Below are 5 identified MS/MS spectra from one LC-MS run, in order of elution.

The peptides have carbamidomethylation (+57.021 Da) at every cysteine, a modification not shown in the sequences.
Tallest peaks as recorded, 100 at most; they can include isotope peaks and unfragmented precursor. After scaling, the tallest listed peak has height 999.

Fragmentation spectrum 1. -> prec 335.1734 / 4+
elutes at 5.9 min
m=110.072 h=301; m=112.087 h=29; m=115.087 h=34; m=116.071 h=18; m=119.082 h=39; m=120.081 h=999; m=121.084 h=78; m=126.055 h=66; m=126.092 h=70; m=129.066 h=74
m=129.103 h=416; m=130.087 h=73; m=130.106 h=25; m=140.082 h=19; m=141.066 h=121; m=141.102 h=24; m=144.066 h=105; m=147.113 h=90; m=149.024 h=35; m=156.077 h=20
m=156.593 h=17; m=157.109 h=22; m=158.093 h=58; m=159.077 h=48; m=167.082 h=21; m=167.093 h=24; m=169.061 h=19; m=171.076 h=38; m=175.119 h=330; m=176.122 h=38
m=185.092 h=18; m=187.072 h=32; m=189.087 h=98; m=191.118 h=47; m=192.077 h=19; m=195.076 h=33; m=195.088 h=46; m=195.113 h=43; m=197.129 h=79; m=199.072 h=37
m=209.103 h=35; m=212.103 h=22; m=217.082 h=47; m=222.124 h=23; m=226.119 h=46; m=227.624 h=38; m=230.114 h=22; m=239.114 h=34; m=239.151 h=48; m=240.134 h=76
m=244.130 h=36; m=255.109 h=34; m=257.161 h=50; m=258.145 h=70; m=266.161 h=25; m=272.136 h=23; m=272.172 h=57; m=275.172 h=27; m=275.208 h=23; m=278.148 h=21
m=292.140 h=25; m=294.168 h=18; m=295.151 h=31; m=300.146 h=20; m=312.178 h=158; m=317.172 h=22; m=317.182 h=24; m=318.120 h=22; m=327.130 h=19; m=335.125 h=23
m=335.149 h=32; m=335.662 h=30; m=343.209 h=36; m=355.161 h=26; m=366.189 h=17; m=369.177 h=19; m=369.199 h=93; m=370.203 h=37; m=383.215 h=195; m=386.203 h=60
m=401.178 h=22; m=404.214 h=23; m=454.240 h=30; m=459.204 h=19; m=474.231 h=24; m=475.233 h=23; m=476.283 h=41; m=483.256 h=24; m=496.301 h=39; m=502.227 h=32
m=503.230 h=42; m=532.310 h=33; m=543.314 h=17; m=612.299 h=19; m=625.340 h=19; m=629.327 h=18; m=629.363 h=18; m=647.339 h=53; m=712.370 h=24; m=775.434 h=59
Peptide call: FADTQKDKEQK (confidence 0.99)
Intensity explained: 36% | Bond coverage: 6 of 10 | Protein match: CUGBP Elav-like family member 1 (Celf1, P28659) | Position in protein: 185-195
Interpreted peaks:
- 120.08: Imm-F
- 121.08: Imm-F+i
- 129.10: y1-18
- 130.09: y1-17
- 130.11: y1-18+i
- 147.11: y1
- 191.12: a2
- 257.16: y2-18
- 258.15: y2-17
- 275.17: y2
- 386.20: y3-18
- 404.21: y3
- 532.31: y4
- 629.33: y5-18
- 647.34: y5
- 775.43: y6

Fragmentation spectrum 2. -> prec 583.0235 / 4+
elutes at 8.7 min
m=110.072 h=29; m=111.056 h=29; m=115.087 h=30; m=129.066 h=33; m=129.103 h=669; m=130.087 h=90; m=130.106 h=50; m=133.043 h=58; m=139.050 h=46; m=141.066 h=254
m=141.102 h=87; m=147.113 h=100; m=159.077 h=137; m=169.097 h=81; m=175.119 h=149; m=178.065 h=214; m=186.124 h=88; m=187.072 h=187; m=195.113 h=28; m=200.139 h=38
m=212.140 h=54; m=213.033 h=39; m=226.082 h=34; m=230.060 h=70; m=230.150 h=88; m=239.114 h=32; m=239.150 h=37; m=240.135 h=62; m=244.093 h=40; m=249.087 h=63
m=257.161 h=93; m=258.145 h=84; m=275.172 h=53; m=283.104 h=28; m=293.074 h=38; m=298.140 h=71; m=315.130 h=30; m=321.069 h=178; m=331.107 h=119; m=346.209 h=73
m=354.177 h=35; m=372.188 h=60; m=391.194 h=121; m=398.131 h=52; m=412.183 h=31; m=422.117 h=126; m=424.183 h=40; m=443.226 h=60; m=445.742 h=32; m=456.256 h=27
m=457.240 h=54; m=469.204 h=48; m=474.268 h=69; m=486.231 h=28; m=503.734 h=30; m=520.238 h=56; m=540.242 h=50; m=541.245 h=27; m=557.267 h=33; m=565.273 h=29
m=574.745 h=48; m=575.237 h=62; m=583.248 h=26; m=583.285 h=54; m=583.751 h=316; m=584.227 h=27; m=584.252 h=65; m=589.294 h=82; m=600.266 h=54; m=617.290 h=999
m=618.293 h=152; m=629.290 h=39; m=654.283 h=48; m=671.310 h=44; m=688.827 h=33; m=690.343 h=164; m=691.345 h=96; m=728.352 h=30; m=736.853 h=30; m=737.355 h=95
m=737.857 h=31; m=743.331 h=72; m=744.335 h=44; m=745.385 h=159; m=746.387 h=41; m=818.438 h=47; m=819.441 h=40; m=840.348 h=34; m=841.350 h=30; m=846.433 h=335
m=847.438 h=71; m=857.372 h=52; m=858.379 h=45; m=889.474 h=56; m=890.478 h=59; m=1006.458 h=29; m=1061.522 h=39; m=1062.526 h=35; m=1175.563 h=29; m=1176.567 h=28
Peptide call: ADAGKDANNPAENGDAKTDQAQK (confidence 0.99)
Intensity explained: 38% | Bond coverage: 16 of 22 | Protein match: Non-histone chromosomal protein HMG-17 (Hmgn2, P09602) | Position in protein: 60-82
Interpreted peaks:
- 129.10: y1-18
- 130.09: y1-17
- 130.11: y1-18+i
- 147.11: y1
- 159.08: a2
- 187.07: b2
- 244.09: int(DAG)
- 257.16: y2-18
- 258.15: y2-17
- 275.17: y2
- 298.14: int(PAE)
- 315.13: b4
- 346.21: y3
- 372.19: int(DAGK)
- 412.18: int(NPAE)
- 443.23: b5
- 456.26: y4-18
- 457.24: y4-17
- 469.20: b10-17(2+)
- 474.27: y4
- 540.24: b6-18
- 541.25: b6-18+i
- 589.29: y5
- 629.29: b7
- 654.28: b14-18(2+)
- 690.34: y6
- 691.35: y6+i
- 736.85: y14(2+)
- 743.33: b8
- 744.34: b8+i
- 818.44: y7
- 819.44: y7+i
- 840.35: b9-17
- 841.35: b9-17+i
- 857.37: b9
- 858.38: b9+i
- 889.47: y8
- 890.48: y8+i
- 1061.52: y10
- 1062.53: y10+i
- 1175.56: y11
- 1176.57: y11+i

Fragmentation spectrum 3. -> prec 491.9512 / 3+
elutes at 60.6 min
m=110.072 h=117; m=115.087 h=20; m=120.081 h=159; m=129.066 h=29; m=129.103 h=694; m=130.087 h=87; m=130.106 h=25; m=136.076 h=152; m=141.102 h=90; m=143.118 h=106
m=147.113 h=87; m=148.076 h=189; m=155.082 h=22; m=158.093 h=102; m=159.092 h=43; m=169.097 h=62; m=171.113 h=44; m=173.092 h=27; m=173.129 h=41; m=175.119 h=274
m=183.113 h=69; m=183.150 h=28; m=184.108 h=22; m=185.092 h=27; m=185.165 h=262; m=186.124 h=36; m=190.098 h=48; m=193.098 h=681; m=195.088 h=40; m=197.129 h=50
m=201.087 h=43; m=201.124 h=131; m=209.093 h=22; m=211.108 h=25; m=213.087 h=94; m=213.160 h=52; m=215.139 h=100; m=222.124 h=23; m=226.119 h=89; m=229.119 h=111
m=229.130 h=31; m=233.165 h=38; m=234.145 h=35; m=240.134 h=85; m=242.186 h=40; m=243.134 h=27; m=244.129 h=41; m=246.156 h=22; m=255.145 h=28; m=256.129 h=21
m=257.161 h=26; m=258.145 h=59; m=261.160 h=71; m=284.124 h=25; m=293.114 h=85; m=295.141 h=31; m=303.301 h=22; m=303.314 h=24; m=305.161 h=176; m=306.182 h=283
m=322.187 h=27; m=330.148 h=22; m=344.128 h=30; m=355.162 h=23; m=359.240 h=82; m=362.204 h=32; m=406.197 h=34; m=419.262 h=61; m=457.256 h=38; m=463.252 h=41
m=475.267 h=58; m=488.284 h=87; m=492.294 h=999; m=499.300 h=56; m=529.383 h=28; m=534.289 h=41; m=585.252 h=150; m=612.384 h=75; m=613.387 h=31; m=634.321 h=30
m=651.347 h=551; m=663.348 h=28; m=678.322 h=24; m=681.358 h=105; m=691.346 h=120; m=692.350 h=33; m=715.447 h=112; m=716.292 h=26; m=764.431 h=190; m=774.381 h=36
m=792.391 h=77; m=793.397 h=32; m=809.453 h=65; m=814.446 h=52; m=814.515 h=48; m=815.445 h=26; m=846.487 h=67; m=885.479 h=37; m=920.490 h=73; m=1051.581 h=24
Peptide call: LVEVIKTPMTSQK (confidence 0.90)
Intensity explained: 19% | Bond coverage: 7 of 12 | Protein match: Hydroxyacyl-coenzyme A dehydrogenase, mitochondrial (Hadh, Q61425) | Position in protein: 180-192
Interpreted peaks:
- 129.10: y1-18
- 130.09: y1-17
- 130.11: y1-18+i
- 147.11: y1
- 173.09: y3-17(2+)
- 185.17: a2
- 213.16: b2
- 257.16: y2-18
- 258.15: y2-17
- 362.20: y3
- 463.25: y4
- 691.35: y6
- 692.35: y6+i
- 774.38: y7-18
- 792.39: y7
- 793.40: y7+i
- 920.49: y8

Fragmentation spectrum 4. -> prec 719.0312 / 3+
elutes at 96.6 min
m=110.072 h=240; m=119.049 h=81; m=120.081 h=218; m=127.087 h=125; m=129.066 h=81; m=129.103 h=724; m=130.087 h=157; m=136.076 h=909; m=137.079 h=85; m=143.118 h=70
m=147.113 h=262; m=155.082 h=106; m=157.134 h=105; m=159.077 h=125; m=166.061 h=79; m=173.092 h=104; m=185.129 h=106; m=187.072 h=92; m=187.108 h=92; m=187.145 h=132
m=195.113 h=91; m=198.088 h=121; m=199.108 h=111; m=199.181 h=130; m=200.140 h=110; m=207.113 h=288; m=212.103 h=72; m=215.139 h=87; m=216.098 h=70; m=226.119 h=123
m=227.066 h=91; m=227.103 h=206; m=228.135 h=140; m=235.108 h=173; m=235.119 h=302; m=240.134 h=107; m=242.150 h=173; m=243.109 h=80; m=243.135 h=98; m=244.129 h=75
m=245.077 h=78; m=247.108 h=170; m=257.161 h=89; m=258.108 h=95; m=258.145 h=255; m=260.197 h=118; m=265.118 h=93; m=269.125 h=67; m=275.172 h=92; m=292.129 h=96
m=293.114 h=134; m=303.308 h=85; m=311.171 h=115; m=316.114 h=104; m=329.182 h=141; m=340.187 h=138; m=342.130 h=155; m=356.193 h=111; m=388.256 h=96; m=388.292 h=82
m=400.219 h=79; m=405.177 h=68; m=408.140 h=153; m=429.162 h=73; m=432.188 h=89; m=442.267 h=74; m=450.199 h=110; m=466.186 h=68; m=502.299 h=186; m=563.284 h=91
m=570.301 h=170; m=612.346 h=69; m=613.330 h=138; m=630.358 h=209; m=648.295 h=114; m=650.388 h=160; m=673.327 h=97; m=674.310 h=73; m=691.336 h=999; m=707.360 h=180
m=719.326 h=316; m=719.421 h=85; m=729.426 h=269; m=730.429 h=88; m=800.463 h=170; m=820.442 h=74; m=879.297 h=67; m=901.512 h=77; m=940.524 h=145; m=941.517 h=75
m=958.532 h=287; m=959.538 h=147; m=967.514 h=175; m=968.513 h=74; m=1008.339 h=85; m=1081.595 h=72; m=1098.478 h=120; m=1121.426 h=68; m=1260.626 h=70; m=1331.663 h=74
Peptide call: YAGSALQYEDVGTAVQNLQK (confidence 0.99)
Intensity explained: 49% | Bond coverage: 15 of 19 | Protein match: Vacuolar protein sorting-associated protein VTA1 homolog (Vta1, Q9CR26) | Position in protein: 280-299
Interpreted peaks:
- 129.10: y1-18
- 130.09: y1-17
- 136.08: Imm-Y
- 137.08: Imm-Y+i
- 147.11: y1
- 198.09: int(AGS-18)
- 207.11: a2
- 216.10: int(AGS)
- 235.11: b2
- 257.16: y2-18
- 258.15: y2-17
- 275.17: y2
- 292.13: b3
- 329.18: int(GSAL)
- 356.19: int(QNL)
- 388.26: y3
- 400.22: int(SALQ)
- 408.14: int(YED)
- 432.19: b5-18
- 450.20: b5
- 502.30: y4
- 563.28: b6
- 613.33: y5-17
- 630.36: y5
- 673.33: b7-18
- 674.31: b7-17
- 691.34: b7
- 729.43: y6
- 730.43: y6+i
- 800.46: y7
- 901.51: y8
- 940.52: y9-18
- 958.53: y9
- 959.54: y9+i
- 1098.48: b10
Looks chimeric with: IGEEQSPEDAEDGPPELLFIHGGHTAK (4+), giving y6 570.30, y7 707.36, y8 820.44, y9 967.51

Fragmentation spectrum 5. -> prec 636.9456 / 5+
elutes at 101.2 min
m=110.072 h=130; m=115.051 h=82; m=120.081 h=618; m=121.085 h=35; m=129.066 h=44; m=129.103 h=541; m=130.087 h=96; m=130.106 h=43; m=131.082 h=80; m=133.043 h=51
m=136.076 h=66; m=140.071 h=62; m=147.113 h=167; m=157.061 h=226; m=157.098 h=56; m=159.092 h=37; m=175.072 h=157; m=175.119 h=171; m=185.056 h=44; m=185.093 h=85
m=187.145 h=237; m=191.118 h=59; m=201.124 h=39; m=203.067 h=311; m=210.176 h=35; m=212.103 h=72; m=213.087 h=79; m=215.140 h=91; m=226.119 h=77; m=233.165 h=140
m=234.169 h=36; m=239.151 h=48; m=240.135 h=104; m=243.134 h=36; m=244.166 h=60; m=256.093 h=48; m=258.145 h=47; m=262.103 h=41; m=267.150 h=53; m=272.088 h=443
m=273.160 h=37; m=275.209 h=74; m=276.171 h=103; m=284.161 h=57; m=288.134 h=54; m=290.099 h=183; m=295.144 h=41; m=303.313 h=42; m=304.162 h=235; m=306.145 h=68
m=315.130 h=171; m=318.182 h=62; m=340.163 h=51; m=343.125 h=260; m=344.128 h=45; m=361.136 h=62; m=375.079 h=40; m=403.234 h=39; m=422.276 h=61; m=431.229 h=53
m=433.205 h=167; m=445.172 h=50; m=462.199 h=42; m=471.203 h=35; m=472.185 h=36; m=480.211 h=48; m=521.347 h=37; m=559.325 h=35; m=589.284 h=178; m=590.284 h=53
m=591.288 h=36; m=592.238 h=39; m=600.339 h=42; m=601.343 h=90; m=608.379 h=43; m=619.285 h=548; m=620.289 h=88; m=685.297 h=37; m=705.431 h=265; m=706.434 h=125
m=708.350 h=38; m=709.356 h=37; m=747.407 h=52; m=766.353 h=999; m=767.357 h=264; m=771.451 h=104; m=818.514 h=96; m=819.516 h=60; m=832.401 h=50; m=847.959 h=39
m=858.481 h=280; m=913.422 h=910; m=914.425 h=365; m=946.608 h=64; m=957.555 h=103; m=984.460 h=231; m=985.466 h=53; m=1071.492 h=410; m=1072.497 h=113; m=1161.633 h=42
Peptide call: QTMQVDEHARPQTTLEQLQKLPSVFKK (confidence 0.90)
Intensity explained: 21% | Bond coverage: 8 of 26 | Protein match: 3-ketoacyl-CoA thiolase, mitochondrial (Acaa2, Q8BWT1) | Position in protein: 215-241
Interpreted peaks:
- 110.07: Imm-H
- 120.08: Imm-F
- 121.09: Imm-F+i
- 129.10: y1-18
- 130.09: y1-17
- 130.11: y1-18+i
- 147.11: y1
- 212.10: b2-18
- 213.09: b2-17
- 275.21: y2
- 422.28: y3
- 471.20: b4-18
- 472.19: b4-17
- 521.35: y4
- 608.38: y5
- 685.30: b6-18
- 705.43: y6
- 706.43: y6+i
- 818.51: y7
- 819.52: y7+i
- 946.61: y8
Looks chimeric with: SDSAFFWEER (2+), giving y1 175.12, b2 203.07, b3 290.10, y2 304.16, b4 361.14, y3 433.21, y4 619.29, y5 766.35, y6 913.42, y7 984.46, y8 1071.49

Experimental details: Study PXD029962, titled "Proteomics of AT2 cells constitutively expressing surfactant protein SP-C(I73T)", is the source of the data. The specimen is from Mus musculus. Experimental condition: strain: C57BL/6J; material: isolated lung alveolar type 2 cells; genotype: Sftpc I73T knock-in (I73T/CreERT). Digest: trypsin. The fragmentation method was HCD, and the measurements were made on Q Exactive HF.